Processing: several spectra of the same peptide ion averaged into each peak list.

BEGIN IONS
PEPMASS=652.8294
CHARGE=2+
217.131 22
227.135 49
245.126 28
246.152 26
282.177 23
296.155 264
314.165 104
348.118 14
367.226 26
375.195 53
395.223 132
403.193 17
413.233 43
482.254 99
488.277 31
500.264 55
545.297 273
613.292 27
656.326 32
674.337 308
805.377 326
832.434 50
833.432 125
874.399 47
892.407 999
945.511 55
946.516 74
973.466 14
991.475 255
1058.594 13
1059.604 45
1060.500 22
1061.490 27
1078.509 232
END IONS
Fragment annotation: 246.152 = y2 +AR; 375.195 = y3 +E; 488.277 = y4 +I; 545.297 = y5 +G; 674.337 = y6 +E; 805.377 = y7 +M; 403.193 = y7++; 892.407 = y8 +S; 991.475 = y9 +V; 1078.509 = y10 +S; 227.135 = b2 +(ac)-AL; 314.165 = b3 +S; 413.233 = b4 +V; 500.264 = b5 +S; 656.326 = y6-H2O; 874.399 = y8-H2O; 973.466 = y9-H2O; 1060.500 = y10-H2O; 1061.490 = y10-NH3; 296.155 = b3-H2O; 395.223 = b4-H2O; 482.254 = b5-H2O; 613.292 = b6-H2O; 348.118 = SME internal
Best candidate: (ac)-ALSVSMEGIEAR (0.99)
Modifications: acetylation on the N-terminus; Calculated mass: 1303.6442 Da; Order not shown by the fragments: A1-L2, A11-R12

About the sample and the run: The sample was taken from Zea mays. Note that fragmentation was by CID.